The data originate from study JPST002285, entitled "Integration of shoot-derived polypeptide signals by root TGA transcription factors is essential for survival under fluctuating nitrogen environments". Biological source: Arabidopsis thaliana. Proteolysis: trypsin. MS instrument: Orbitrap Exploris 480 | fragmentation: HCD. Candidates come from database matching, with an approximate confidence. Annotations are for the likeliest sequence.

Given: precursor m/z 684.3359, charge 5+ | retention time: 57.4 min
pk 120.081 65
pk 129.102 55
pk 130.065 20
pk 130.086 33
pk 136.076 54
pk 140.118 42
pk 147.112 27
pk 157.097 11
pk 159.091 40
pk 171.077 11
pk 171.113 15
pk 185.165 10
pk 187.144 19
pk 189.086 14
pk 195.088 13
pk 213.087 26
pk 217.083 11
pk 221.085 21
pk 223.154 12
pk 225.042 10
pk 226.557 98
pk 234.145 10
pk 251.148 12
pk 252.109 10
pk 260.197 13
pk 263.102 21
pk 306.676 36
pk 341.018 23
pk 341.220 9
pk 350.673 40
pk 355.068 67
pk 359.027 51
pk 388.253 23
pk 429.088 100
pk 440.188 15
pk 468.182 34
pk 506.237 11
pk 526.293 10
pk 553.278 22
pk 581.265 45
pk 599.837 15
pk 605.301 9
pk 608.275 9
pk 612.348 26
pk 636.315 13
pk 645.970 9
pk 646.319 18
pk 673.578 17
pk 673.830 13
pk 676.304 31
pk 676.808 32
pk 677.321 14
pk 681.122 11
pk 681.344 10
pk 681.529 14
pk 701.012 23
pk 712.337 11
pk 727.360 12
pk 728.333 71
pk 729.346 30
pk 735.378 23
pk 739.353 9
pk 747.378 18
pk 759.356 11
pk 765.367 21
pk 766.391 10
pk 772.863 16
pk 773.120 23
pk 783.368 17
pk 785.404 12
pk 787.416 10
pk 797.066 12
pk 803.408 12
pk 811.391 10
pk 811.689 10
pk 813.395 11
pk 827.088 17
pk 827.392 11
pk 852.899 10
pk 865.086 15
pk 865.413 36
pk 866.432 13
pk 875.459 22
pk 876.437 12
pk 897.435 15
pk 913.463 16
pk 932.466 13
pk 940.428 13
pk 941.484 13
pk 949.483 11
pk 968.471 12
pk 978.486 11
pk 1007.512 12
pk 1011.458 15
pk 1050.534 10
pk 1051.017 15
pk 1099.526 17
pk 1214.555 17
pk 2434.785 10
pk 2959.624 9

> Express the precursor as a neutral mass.
3416.643 Da, from (m/z − 1.00728) × 5.

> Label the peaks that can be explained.
147.112	y1
260.197	y2
388.253	y4
612.348	y6
306.676	y6++
727.360	y7
913.463	y8
1099.526	y10
1214.555	y11
676.304	y12++
783.368	y14++
1050.534	y19++
765.367	y21+++
865.086	y24+++
897.435	y25+++
217.083	b2
468.182	b4
581.265	b5
728.333	b6
940.428	b8
1011.458	b9
506.237	b9++
735.378	b20+++
129.102	y1-H2O
130.086	y1-NH3
852.899	y16-NH3++
968.471	b18-H2O++
189.086	a2
440.188	a4
120.081	imm. F
159.091	imm. W
676.808	y12++ M+1
865.413	y24+++ M+1

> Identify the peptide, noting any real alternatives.
SENHLFPDAIGHHIQGVTIHDGEWDSHGAIK
Match probability: 99%